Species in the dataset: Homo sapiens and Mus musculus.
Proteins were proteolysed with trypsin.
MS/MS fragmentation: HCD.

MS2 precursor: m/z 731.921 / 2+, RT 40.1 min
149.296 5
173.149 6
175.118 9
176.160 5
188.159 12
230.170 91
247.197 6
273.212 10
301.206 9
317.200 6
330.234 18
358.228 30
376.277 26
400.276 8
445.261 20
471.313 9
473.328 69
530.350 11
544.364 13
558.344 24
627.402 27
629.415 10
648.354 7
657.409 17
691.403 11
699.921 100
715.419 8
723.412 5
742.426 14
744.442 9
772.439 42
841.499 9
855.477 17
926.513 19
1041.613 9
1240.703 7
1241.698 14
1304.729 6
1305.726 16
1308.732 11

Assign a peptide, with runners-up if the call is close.
[TMT6plex]-QSLVDM[Oxidation]APK[TMT6plex] [confident, 99%]

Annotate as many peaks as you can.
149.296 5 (none)
173.149 6 (none)
175.118 9 (none)
176.160 5 (none)
188.159 12 (none)
230.170 91 (cleaved tag)
247.197 6 (none)
273.212 10 (none)
301.206 9 (none)
317.200 6 (none)
330.234 18 (a1)
358.228 30 (b1)
376.277 26 (y1)
400.276 8 (none)
445.261 20 (b2)
471.313 9 (none)
473.328 69 (y2)
530.350 11 (a3)
544.364 13 (y3)
558.344 24 (b3)
627.402 27 (y4-CH4SO)
629.415 10 (a4)
648.354 7 (none)
657.409 17 (b4)
691.403 11 (y4)
699.921 100 (p-CH4SO^2)
715.419 8 (none)
723.412 5 (p-NH3^2)
742.426 14 (y5-CH4SO)
744.442 9 (a5)
772.439 42 (b5)
841.499 9 (y6-CH4SO)
855.477 17 (b6-CH4SO)
926.513 19 (b7-CH4SO)
1041.613 9 (y8-CH4SO)
1240.703 7 (none)
1241.698 14 (none)
1304.729 6 (none)
1305.726 16 (none)
1308.732 11 (none)

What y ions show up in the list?
y1, y2, y3 and y4.